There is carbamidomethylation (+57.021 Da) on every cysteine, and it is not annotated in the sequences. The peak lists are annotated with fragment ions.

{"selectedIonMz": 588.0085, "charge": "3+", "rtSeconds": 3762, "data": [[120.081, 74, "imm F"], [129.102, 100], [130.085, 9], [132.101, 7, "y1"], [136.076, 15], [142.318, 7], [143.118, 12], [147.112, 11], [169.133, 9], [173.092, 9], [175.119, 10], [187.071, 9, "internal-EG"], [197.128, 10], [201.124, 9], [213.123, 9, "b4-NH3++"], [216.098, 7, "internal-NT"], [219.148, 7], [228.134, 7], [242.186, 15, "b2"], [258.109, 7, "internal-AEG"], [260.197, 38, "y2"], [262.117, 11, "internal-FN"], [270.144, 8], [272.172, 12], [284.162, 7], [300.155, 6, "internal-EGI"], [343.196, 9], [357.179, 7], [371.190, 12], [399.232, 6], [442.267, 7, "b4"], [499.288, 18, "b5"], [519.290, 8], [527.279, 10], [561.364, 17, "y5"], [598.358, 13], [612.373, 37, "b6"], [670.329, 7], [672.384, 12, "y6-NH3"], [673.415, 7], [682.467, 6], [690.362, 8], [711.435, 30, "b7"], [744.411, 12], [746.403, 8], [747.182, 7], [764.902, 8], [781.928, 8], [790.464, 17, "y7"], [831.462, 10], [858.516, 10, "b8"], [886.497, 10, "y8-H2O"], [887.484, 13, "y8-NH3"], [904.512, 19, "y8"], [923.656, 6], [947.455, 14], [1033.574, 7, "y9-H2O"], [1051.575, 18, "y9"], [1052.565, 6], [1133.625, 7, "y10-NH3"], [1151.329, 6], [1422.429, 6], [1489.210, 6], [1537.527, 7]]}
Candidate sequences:
#1 IKAEGIVFNTQSTIKL 0.99
Precursor error: +0.0 ppm | Bonds covered: 10 of 15 | Organism: Mus musculus | Residues the ladder does not order: I1-K2, A3-E4, T10-Q11, S12-I14

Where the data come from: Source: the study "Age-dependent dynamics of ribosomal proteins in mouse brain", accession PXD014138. Species sampled: Mus musculus. The protease here was trypsin. The peptides were measured on Orbitrap Fusion.